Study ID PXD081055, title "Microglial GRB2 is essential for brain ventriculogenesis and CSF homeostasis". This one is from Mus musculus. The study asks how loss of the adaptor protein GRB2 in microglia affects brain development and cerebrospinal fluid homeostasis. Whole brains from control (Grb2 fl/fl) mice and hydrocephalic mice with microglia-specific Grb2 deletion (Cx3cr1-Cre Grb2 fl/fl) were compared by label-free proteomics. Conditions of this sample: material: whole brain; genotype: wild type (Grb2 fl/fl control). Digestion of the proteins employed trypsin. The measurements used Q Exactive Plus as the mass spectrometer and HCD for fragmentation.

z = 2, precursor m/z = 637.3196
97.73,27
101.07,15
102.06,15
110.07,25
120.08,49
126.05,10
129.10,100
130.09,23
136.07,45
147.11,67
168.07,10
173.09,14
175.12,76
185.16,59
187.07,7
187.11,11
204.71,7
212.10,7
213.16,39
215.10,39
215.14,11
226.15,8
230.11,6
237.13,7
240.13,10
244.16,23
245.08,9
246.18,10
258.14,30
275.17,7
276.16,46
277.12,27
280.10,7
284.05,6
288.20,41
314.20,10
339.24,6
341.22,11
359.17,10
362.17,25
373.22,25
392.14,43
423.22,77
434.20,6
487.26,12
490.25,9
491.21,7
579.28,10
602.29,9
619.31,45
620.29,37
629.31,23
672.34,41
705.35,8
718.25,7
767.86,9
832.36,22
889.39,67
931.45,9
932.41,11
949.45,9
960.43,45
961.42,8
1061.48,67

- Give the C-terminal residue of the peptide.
  Arginine [R].

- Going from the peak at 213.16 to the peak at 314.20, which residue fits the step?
  The gap equals 101.04 and corresponds to threonine (T), which has a residue mass of 101.05.

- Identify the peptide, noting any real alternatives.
  VLTAGC[Carbamidomethyl]GQNPTR, 99%

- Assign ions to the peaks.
  101.07 imm. Q, 175.12 y1, 185.16 a2, 212.10 internal-TAG-H2O, 213.16 b2, 230.11 internal-TAG, 314.20 b3, 373.22 y3, 487.26 y4, 602.29 b6, 672.34 y6, 832.36 y7, 889.39 y8, 960.43 y9, 1061.48 y10

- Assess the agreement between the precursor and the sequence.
  Compared with the calculated m/z (637.3195), the error amounts to +0.1 ppm.

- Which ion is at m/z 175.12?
  m/z 175.12: y1, the last residue (R), charge 1+.

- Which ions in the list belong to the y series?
  y1, y3, y4, y6, y7, y8, y9 and y10.